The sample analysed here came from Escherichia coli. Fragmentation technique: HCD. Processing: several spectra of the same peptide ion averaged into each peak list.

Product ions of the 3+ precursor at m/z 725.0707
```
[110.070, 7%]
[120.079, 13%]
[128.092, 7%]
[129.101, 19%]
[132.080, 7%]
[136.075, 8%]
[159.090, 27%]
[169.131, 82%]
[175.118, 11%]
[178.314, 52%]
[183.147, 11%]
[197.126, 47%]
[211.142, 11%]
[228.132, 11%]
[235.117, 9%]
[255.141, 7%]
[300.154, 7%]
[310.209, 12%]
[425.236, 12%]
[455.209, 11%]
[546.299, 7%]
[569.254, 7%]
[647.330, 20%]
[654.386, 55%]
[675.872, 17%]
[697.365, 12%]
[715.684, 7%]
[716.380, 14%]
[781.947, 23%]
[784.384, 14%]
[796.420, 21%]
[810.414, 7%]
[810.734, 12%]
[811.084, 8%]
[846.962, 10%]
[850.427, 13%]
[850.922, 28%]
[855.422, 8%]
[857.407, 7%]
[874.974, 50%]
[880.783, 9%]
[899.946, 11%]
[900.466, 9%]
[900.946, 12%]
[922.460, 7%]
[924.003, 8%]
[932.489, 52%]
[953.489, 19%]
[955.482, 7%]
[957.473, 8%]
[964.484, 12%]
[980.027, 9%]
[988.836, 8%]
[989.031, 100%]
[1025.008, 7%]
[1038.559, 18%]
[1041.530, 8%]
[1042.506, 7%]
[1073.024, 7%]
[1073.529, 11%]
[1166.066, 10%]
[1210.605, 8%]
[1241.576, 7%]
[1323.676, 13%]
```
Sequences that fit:
#1 PVLDGELVGALRPSDAPLTPR	0.90
Modifications: none; Chemical formula: C96H161N27O30; Monoisotopic mass: 2172.1903 Da; Explained intensity: 52%; Bonds covered: 9 of 20; Protein match: FMN-dependent NADH:quinone oxidoreductase (azoR, P41407); Residues: 49-69; Organism: Escherichia coli
Peak assignments: 175.118 y1; 654.386 y6; 953.489 y9; 675.872 y13^2+; 781.947 y15^2+; 874.974 y17^2+; 932.489 y18^2+; 989.031 y19^2+; 1038.559 y20^2+; 197.126 b2; 310.209 b3; 425.236 b4; 255.141 y2-17; 546.299 y10-18^2+; 980.027 y19-18^2+; 169.131 a2; 183.147 internal-PL-28; 211.142 internal-PL; 228.132 internal-VGA; 300.154 internal-GEL